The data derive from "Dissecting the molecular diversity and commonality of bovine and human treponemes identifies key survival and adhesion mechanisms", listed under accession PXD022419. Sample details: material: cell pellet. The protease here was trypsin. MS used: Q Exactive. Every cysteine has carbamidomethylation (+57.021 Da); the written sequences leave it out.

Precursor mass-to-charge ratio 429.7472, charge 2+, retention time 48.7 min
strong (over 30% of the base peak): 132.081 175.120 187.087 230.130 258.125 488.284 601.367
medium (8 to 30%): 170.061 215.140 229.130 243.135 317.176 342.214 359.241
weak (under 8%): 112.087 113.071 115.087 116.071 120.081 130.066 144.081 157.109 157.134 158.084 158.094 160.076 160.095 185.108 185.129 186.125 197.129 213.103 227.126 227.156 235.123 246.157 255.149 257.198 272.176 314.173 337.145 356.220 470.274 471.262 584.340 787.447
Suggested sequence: AWIELAR
Probability correct: 0.75
Other possibilities: AWIEIAR, probability 0.25
I/L variants: identical fragment masses.
Precursor neutral mass: 857.480 Da
Annotation (top candidate): 175.12 = y1, 246.16 = y2, 359.24 = y3, 488.28 = y4, 601.37 = y5, 787.45 = y6, 258.13 = b2, 157.11 = y1-H2O, 158.09 = y1-NH3, 229.13 = y2-NH3, 342.21 = y3-NH3, 470.27 = y4-H2O, 471.26 = y4-NH3, 584.34 = y5-NH3, 230.13 = a2, 157.13 = LA-CO internal, 185.13 = LA internal, 215.14 = IE-CO internal, 243.14 = IE internal, 314.17 = ELA internal, 356.22 = IEL internal, 112.09 = R-NH3 immonium